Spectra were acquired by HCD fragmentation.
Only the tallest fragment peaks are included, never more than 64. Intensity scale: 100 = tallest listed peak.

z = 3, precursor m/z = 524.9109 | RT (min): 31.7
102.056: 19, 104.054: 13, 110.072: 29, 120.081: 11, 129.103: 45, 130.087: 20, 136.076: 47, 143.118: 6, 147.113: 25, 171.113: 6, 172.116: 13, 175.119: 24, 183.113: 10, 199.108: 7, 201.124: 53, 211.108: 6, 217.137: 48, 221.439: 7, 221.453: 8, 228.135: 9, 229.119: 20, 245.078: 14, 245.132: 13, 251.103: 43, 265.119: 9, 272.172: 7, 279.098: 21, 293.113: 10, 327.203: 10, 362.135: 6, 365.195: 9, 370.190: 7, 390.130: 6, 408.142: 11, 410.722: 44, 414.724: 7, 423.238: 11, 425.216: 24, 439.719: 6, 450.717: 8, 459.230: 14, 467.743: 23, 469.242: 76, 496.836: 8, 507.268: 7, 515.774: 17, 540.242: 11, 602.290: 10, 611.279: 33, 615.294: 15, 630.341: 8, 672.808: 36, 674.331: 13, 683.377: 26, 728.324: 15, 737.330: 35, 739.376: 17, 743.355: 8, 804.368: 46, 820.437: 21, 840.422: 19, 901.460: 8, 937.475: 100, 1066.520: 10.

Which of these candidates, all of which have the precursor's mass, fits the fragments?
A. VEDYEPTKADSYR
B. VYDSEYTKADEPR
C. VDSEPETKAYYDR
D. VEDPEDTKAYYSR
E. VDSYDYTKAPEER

Answer: A, VEDYEPTKADSYR. b and y ions matched in the spectrum: 14 for A, 3 for B, 2 for C, 6 for D and 3 for E.

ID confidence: very high
Ions assigned: 102.056 immonium E | 136.076 immonium Y | 171.113 PT-28 internal | 175.119 y1 | 199.108 PT internal | 201.124 a2 | 211.108 b2-18 | 229.119 b2 | 245.078 ED internal | 251.103 SY internal | 265.119 YE-28 internal | 279.098 DY internal | 293.113 YE internal | 327.203 PTK internal | 370.190 y6^2 | 390.130 EDY-18 internal | 408.142 EDY internal | 425.216 y3 | 469.242 y8^2 | 540.242 y4 | 611.279 y5 | 615.294 y10^2 | 672.808 y11^2 | 728.324 y12-18^2 | 737.330 y12^2 | 739.376 y6 | 840.422 y7 | 937.475 y8 | 1066.520 y9